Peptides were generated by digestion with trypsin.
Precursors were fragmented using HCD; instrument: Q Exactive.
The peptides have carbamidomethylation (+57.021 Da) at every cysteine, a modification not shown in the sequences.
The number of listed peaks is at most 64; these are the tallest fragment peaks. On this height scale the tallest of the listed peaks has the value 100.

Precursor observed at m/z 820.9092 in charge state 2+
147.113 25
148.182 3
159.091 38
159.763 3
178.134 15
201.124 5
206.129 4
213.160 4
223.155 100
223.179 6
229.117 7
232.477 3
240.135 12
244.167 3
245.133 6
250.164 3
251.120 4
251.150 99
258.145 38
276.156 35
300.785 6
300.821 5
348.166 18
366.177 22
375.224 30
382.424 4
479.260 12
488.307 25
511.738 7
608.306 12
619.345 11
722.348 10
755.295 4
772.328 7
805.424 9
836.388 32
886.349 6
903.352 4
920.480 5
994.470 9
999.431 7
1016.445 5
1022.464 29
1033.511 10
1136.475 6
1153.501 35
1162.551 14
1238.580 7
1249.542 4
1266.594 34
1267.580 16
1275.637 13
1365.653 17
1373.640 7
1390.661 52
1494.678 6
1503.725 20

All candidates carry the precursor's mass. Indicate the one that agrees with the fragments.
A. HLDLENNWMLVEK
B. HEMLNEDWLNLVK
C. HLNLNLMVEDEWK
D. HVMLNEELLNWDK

Candidate A. b and y ions matched: 23 for A, 3 for B, 5 for C and 3 for D.

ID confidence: 0.99
Identified fragments:
147.113  y1 +K
276.156  y2 +E
375.224  y3 +V
488.307  y4 +L
619.345  y5 +M
805.424  y6 +W
1033.511  y8 +NN
1162.551  y9 +E
1275.637  y10 +L
1390.661  y11 +D
1503.725  y12 +L
251.150  b2 +HL
366.177  b3 +D
479.260  b4 +L
608.306  b5 +E
722.348  b6 +N
836.388  b7 +N
1022.464  b8 +W
511.738  b8++
1153.501  b9 +M
1266.594  b10 +L
1365.653  b11 +V
1494.678  b12 +E
258.145  y2-H2O
1373.640  y11-NH3
348.166  b3-H2O
1136.475  b9-NH3
1249.542  b10-NH3
223.155  a2
994.470  a8
201.124  int(LD-CO)
213.160  int(LV)
229.117  int(LD)
245.133  int(ML)
159.091  W immonium